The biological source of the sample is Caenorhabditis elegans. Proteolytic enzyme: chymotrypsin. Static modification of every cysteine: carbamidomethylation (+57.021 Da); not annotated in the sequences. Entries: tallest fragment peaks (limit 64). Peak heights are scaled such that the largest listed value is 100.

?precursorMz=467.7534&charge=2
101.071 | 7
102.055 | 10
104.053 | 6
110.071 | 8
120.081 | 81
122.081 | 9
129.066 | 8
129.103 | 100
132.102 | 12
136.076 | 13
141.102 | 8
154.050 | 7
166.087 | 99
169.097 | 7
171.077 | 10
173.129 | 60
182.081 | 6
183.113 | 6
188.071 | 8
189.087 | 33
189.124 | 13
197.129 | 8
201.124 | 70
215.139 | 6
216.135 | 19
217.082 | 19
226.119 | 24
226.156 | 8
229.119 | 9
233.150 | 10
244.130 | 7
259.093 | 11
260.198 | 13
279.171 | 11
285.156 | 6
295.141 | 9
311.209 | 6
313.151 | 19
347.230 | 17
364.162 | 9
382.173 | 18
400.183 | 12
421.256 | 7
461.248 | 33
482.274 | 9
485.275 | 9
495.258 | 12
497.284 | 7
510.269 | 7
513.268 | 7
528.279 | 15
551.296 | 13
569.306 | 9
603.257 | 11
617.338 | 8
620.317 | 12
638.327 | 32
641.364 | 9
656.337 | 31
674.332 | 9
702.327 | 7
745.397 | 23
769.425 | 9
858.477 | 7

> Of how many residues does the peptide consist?
A total of 10 residues.

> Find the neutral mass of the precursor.
933.492 Da, where the mass equals 2 times (m/z − 1.00728).

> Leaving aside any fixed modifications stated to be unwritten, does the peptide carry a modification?
The answer is no.

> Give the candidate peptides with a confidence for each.
GAKPAGSSLF
Confidence: secure, 99%

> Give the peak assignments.
101.071	a2
120.081	imm(F)
129.066	b2
166.087	y1
226.119	int(PAG)
279.171	y2
285.156	b7^2
313.151	int(PAGS)
400.183	int(PAGSS)
482.274	b6
513.268	int(PAGSSL)
551.296	b7-H2O
569.306	b7
638.327	b8-H2O
656.337	b8
769.425	b9

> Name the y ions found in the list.
y1 and y2.

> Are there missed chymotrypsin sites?
1, namely after L9.

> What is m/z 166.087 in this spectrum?
Identity of m/z 166.087: y1 - the last residue (F), charge 1+.

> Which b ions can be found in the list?
b2, b6, b7, b8 and b9.